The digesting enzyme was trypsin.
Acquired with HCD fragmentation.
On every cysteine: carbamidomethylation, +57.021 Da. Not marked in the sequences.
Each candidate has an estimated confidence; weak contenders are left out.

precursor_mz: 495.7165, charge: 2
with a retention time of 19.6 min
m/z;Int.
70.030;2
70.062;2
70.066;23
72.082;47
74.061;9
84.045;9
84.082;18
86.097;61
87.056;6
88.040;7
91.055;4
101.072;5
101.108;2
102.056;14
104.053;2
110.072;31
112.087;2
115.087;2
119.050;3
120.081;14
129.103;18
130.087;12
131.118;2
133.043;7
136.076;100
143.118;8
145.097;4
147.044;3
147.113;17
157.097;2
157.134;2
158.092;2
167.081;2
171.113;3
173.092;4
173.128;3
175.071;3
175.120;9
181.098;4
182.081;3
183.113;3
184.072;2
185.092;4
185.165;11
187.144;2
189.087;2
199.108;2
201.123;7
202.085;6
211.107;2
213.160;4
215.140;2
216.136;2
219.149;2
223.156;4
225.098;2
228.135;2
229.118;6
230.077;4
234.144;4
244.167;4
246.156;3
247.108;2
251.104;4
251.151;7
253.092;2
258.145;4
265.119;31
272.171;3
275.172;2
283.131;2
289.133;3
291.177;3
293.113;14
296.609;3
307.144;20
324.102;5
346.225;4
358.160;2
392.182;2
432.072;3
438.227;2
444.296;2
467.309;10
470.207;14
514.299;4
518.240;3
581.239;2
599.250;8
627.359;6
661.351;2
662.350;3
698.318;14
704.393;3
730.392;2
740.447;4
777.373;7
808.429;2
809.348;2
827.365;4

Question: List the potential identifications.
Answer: YEVEYCK (secure)

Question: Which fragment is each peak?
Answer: 147.113 (y1), 307.144 (y2), 470.207 (y3), 599.250 (y4), 698.318 (y5), 827.365 (y6), 293.113 (b2), 392.182 (b3), 129.103 (y1-H2O), 130.087 (y1-NH3), 289.133 (y2-H2O), 581.239 (y4-H2O), 809.348 (y6-H2O), 265.119 (a2), 358.160 (internal EVE), 72.082 (Imm-V), 84.045 (Imm-E-H2O), 84.082 (Imm-K-NH3), 101.108 (Imm-K), 102.056 (Imm-E), 133.043 (Imm-C(cam)), 136.076 (Imm-Y)

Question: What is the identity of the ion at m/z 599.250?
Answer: The identity of the m/z 599.250 peak is y4: the last 4 residues (EYCK), charge 1+.